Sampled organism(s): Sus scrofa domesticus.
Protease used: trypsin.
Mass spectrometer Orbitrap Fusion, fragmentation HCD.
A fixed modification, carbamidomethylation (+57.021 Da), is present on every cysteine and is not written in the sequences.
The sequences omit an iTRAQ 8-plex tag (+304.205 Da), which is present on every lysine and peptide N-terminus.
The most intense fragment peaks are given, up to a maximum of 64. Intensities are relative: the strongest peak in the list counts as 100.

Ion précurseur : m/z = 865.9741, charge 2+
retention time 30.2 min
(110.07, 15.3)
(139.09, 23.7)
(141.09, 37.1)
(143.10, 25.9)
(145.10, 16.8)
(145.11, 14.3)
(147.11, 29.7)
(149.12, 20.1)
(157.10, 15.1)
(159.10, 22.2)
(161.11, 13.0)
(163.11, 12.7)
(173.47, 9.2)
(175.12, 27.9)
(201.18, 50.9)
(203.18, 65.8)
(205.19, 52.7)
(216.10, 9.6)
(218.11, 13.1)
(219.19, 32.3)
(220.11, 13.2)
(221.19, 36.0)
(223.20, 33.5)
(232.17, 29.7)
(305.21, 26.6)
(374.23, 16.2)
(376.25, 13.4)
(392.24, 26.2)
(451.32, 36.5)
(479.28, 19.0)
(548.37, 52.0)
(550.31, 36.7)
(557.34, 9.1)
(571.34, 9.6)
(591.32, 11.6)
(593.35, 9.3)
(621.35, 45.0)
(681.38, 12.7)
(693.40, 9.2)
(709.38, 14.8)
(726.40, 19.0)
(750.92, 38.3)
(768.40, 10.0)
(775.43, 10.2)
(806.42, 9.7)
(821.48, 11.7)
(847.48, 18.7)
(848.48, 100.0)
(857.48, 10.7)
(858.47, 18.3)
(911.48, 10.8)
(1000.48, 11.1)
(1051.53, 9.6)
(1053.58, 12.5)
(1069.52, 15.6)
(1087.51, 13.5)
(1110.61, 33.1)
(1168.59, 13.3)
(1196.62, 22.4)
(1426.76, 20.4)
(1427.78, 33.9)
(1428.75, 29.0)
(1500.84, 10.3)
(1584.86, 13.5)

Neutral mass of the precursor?
It is 1729.934 Da, since (m/z − 1.00728) × 2 gives that value.

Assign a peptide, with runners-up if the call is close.
SSAAPGVTMSSK
How sure: 99%

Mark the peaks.
451.32 y1 | 857.48 y5 | 1110.61 y8 | 591.32 y9(2+) | 392.24 b1 | 479.28 b2 | 550.31 b3 | 621.35 b4 | 775.43 b6 | 593.35 a4

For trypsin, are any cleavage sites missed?
It has none.

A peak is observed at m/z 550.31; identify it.
The ion b3 accounts for m/z 550.31: the first 3 residues (SSA), charge 1+.

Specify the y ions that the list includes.
y1, y5, y8 and y9.